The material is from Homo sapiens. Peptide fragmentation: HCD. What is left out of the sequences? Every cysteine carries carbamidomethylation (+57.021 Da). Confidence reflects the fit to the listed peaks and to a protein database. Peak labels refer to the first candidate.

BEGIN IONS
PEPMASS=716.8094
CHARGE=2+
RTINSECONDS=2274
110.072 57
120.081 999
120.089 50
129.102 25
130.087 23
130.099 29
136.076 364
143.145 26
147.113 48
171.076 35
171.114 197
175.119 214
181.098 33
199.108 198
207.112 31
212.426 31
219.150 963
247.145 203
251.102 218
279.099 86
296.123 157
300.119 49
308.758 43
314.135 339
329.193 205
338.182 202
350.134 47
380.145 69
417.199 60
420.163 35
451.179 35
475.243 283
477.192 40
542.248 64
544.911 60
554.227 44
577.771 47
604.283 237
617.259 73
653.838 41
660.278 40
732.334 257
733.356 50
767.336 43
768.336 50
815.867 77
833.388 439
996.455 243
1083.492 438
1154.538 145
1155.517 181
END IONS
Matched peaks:
- y1 +R, 175.119
- y2 +Y, 338.182
- y3 +H, 475.243
- y4 +E, 604.283
- y5 +Q, 732.334
- y6 +T, 833.388
- y6^2+, 417.199
- y7 +Y, 996.455
- y8 +S, 1083.492
- y8^2+, 542.248
- y9 +A, 1154.538
- y9^2+, 577.771
- b2 +DY, 279.099
- b3 +A, 350.134
- a2, 251.102
- Imm-H, 110.072
- Imm-Y, 136.076
Matches:
1. DYASYTQEHYR - firm, 99%
Molecular formula: C63H85N17O22
Calculated mass: 1431.6055 Da
Precursor mass error: -0.9 ppm
Cleavages seen: 9 of 10
Source protein: Protein-lysine methyltransferase METTL21C (METTL21C, Q5VZV1)
Residues: 62-72